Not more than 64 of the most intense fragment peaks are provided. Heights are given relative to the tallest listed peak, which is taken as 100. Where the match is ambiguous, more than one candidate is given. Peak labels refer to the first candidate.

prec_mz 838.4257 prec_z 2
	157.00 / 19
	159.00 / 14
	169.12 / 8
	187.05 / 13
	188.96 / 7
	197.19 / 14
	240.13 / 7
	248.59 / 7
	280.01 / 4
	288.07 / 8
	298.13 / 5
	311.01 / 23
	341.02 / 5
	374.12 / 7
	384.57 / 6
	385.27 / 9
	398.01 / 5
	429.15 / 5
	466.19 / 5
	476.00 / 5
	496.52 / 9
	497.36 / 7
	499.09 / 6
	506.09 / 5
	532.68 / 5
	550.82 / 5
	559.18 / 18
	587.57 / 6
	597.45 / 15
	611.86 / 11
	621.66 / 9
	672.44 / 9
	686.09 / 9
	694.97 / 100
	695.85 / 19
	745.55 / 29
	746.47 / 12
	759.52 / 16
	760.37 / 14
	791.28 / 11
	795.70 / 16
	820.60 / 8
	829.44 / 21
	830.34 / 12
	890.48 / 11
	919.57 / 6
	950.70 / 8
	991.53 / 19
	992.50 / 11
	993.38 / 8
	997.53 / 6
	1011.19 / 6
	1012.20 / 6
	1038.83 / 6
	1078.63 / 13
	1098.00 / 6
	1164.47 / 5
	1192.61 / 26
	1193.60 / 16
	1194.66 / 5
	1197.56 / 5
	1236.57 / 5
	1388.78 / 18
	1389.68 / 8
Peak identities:
- y3, 374.12
- y5, 559.18
- y6, 672.44
- y7, 759.52
- y8, 890.48
- y9, 991.53
- y9^2+, 496.52
- y10, 1078.63
- y11, 1192.61
- y13, 1388.78
- y13^2+, 694.97
- y14^2+, 745.55
- b2, 187.05
- b3, 288.07
- b4, 385.27
- y13-18^2+, 686.09
- b2-18, 169.12
- b5-18, 466.19
- a2, 159.00
- precursor-18^2+, 829.44
- y9 isotope, 992.50
- y11 isotope, 1193.60
- y13 isotope, 1389.68
Candidates, best first:
#1 GETPVNSTMSIGQARK: confident
Modified residues: none; Chemical formula: C68H118N22O25S; Theoretical neutral mass: 1674.8359 Da; Precursor error: +0.6 ppm; Share of listed intensity explained: 53%; Bonds covered: 11 of 15; Species: Mus musculus; Measured neutral mass: 1674.837 Da

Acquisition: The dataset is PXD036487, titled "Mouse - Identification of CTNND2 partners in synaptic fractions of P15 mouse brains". The sample material stems from Mus musculus. Sample details: strain: Swiss; material: brain synaptic membrane fraction; time: postnatal day 15. Digestion: trypsin. Fragmentation by HCD; spectra measured on Orbitrap Fusion. MS2 resolution: low (0.5 m/z tolerance).